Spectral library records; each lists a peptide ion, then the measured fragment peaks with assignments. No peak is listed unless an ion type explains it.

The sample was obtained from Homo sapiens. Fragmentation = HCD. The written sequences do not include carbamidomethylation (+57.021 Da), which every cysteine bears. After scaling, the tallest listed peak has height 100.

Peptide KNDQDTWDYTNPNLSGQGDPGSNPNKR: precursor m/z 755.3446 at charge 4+
101.072 : 17 "immonium Q" | 136.076 : 99 "immonium Y" | 159.092 : 21 "immonium W" | 175.119 : 31 "y1" | 201.124 : 11 "internal LS" |
212.103 : 37 "internal NP" | 325.187 : 11 "internal PNL" | 435.234 : 100 "y8^2" | 514.311 : 21 "y4" | 546.605 : 24 "y16^3" |
613.799 : 21 "y12^2" | 657.315 : 40 "y13^2" | 702.305 : 14 "b6" | 713.857 : 17 "y14^2" | 770.878 : 17 "y15^2" |
810.891 : 14 "y16-17^2" | 819.405 : 75 "y16^2" | 819.900 : 84 "y16^2 isotope" | 869.461 : 100 "y8" | 876.430 : 30 "y17^2" |
888.386 : 15 "b7" | 1003.412 : 50 "b8" | 1041.509 : 13 "y10" | 1166.468 : 11 "b9" | 1249.515 : 11 "b10-18" |
1381.571 : 13 "b11"
Estimated probability: 99%